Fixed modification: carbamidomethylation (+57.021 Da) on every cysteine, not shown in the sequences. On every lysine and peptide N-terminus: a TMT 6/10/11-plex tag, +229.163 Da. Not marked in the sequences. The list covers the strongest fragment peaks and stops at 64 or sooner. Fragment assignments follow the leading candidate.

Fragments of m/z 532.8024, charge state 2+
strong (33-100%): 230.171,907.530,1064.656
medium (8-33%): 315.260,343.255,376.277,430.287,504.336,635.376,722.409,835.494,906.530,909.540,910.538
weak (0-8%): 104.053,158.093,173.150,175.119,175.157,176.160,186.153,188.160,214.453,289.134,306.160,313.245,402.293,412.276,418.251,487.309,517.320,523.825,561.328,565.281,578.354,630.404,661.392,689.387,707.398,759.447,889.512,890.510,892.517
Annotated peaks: 175.119 is y1, 306.160 is y2, 418.251 is b2, 517.320 is b3, 630.404 is b4, 759.447 is b5, 158.093 is y1-NH3, 289.134 is y2-NH3, 104.053 is M immonium, 230.171 is whole tag
Assignment: STVLEMR
Certainty: strong, 90%
Also possible: nothing close
Modifications: only the fixed ones; Monoisotopic mass: 1063.5899 Da; Intensity explained: 19%; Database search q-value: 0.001; Precursor neutral mass: 1063.590 Da

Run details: The sample was taken from Homo sapiens. The proteins had been digested by trypsin. These spectra were measured on Q Exactive HF-X. The peak lists were processed by MaxQuant, which moves fragments of known charge to their 1+ m/z.